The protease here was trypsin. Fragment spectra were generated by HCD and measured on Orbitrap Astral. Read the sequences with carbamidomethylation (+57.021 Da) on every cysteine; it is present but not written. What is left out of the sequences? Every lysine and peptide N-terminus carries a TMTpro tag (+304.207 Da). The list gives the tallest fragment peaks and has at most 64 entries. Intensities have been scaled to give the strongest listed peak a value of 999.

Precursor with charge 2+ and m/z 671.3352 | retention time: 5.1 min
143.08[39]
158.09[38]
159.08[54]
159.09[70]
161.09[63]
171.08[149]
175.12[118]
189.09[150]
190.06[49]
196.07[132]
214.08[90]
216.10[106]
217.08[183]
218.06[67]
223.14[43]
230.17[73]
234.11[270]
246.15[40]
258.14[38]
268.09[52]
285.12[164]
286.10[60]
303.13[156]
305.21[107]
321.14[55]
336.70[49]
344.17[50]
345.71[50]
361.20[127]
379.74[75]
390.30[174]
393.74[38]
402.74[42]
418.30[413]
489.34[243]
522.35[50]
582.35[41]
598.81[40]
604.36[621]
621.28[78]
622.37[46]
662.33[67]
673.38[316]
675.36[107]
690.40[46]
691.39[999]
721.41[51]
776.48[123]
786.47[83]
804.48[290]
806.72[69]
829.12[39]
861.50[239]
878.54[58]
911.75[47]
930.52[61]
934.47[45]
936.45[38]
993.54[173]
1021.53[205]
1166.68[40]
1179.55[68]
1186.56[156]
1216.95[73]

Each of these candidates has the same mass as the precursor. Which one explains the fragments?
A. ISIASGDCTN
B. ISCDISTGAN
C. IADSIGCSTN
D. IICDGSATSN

Answer: C, IADSIGCSTN. Matched fragment ions of the b and y series: 3 for A, 1 for B, 9 for C and 3 for D.

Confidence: confident, 99%
What each peak is:
234.11 y2 +TN
321.14 y3 +S
418.30 b1 +I
489.34 b2 +A
604.36 b3 +D
691.39 b4 +S
804.48 b5 +I
861.50 b6 +G
1021.53 b7 +C
216.10 y2-H2O
217.08 y2-NH3
303.13 y3-H2O
673.38 b4-H2O
786.47 b5-H2O
390.30 a1
776.48 a5
662.33 prec-H2O(2+)
161.09 int(ST-CO)
171.08 int(ST-H2O)
189.09 int(ST)
190.06 int(GC-CO)
218.06 int(GC)
258.14 int(SIG)
305.21 intact tag